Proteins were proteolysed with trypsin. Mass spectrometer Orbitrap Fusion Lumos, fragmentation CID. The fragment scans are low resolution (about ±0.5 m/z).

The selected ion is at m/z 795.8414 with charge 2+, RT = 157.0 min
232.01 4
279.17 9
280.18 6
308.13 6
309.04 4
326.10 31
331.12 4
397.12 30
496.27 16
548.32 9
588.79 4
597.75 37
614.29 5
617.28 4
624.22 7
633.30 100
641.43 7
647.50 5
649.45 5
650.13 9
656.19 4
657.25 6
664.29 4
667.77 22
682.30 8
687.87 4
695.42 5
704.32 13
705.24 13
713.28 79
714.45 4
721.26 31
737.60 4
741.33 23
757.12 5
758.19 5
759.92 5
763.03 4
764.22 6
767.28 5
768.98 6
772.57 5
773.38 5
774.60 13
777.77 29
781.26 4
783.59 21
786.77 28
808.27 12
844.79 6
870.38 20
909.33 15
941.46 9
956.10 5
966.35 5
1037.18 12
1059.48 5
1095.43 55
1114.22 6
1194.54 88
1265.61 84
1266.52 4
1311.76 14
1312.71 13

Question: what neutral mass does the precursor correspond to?
Taking the proton mass 1.00728 off the m/z and then multiplying by 2 gives 1589.668 Da.

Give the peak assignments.
326.10,y2
397.12,y3
496.27,y4
682.30,y6
870.38,y8
941.46,y9
650.13,b3
721.26,b4
808.27,b5
909.33,b6
966.35,b7
1095.43,b8
1194.54,b9
1265.61,b10
308.13,y2-18
664.29,y6-18
704.32,b4-17
786.77,precursor-18^2
1266.52,b10 iso1

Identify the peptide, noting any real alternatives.
[TMT6plex]-C[Carbamidomethyl]EMASTGEVAC[Carbamidomethyl]F [very high, 99%]